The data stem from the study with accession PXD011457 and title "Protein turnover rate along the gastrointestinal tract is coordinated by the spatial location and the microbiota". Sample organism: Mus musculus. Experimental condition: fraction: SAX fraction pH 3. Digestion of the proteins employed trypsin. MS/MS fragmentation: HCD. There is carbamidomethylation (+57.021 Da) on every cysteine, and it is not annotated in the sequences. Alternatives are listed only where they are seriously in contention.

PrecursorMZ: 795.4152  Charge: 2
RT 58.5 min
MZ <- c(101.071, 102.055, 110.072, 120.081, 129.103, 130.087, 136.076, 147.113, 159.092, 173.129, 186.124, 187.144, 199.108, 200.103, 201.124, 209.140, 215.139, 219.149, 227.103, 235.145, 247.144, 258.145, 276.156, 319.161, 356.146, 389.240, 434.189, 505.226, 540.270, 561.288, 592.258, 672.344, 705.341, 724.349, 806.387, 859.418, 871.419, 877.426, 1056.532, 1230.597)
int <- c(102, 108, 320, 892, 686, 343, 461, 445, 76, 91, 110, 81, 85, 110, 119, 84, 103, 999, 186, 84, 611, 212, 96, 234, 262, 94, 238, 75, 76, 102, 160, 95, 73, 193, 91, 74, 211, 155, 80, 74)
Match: FVLSSGKFYGDLEK 99%
PTMs: none
Molecular formula: C75H112N16O22
Backbone bonds with an ion: 9 of 13
Species: Mus musculus
Neutral mass: 1588.816 Da
Order not fixed by the main ion series: F1-V2, G6-K7, G10-D11
Ion assignments:
a2	219.149
imm. F	120.081
y1-H2O	129.103
b2	247.144
imm. Y	136.076
y1	147.113
y1-NH3	130.087
y2-H2O	258.145
y7	871.419
y6	724.349
internal LS	201.124
internal GK	186.124
imm. E	102.055
y5	561.288
y2	276.156
y12²⁺	672.344
y3	389.240
internal LS-CO	173.129
y9	1056.532
y11	1230.597